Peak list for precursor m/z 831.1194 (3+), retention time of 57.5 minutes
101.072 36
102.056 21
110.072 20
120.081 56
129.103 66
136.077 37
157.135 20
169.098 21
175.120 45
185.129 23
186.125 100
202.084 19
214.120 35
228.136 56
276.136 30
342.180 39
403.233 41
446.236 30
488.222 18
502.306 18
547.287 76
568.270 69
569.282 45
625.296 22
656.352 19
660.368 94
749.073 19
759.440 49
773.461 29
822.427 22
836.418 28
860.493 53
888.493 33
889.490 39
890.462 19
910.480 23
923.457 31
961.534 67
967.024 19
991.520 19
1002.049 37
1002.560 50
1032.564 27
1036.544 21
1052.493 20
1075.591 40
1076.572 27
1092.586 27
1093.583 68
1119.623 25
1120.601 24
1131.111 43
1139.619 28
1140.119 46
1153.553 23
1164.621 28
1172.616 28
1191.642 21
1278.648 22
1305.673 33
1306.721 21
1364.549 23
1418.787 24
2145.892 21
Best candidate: NVQFALNSAKLDASATSILTEAAR
Certainty: 99%
Other candidates: none in contention
Calculated monoisotopic mass: 2490.3078 Da | Explained intensity: 45% | Bond coverage: 13 of 23 | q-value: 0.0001 | From protein: OmpA family protein (DVU_1422, Q72C62) | Residues: 253-276 | Species: Nitratidesulfovibrio vulgaris | Measured neutral mass: 2490.336 Da | Residues whose order the peaks leave open: N1-V2, A5-L11, D12-A13, E21-A23
Matched peaks: 101.072 = immonium Q | 102.056 = immonium E | 120.081 = immonium F | 175.120 = y1 | 186.125 = a2 | 214.120 = b2 | 342.180 = b3 | 446.236 = y4 | 547.287 = y5 | 656.352 = b6-NH3 | 660.368 = y6 | 773.461 = y7 | 860.493 = y8 | 961.534 = y9 | 1002.049 = y20++ | 1032.564 = y10 | 1075.591 = y21++ | 1119.623 = y11 | 1131.111 = y22-NH3++ | 1139.619 = y22++ | 1140.119 = y22++ isotope | 1172.616 = y12-H2O | 1305.673 = y13

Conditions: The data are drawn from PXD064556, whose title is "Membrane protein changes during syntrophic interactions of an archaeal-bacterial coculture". The study covers Nitratidesulfovibrio vulgaris str. Hildenborough and Methanococcus maripaludis S2. Enzyme: trypsin. MS2 spectra: HCD, acquired on Orbitrap Exploris 480.